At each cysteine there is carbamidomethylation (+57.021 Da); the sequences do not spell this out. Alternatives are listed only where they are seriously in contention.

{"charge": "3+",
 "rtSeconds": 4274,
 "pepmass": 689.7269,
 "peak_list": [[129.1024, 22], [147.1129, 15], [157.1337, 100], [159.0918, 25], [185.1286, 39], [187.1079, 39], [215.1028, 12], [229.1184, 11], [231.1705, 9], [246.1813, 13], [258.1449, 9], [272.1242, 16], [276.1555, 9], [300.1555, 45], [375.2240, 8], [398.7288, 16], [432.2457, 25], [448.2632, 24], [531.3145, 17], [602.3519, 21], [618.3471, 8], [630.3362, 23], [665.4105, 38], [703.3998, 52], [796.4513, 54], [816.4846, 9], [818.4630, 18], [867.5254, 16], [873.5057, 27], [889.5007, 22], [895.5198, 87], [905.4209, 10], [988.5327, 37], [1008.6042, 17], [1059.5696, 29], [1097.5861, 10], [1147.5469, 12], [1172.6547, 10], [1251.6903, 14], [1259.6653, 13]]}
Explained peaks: y_1 +K = 147.1129; y_2 +E = 276.1555; y_3 +V = 375.2240; y_4 +G = 432.2457; y_5 +V = 531.3145; y_6 +A = 602.3519; y_7 +T = 703.3998; y_8 +I = 816.4846; y_9 +G = 873.5057; y_10 +D = 988.5327; y_11 +A = 1059.5696; y_12 +I = 1172.6547; b_2 +AI = 185.1286; b_6 = 665.4105; b_7 +M = 796.4513; b_7++ = 398.7288; b_8 +V = 895.5198; b_8++ = 448.2632; b_9 +I = 1008.6042; b_12 +ADG = 1251.6903; b_16++ = 818.4630; y_1-H2O = 129.1024; y_2-H2O = 258.1449; a_2 = 157.1337; a_8 = 867.5254; int. VE = 229.1184; int. IAD = 300.1555
Possible peptides:
  AIRPNIMVIADGITAVGVEK [0.99]
Mods: none | Calculated mass: 2066.1558 Da | Backbone bonds with an ion: 15 of 19 | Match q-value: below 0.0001 | Protein: Aminotransferase (SMUL_2665, A0AA86ANF0) | Protein positions: 150-169 | Protein's organism: Sulfurospirillum multivorans | Order not fixed by the main ion series: A1-I2, R3-I6

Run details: The study's record names Sulfurospirillum multivorans and Sulfurospirillum cavolei NBRC 109482. The proteins underwent trypsin digestion. The instrument in this experiment was Orbitrap Fusion; ions were fragmented by HCD.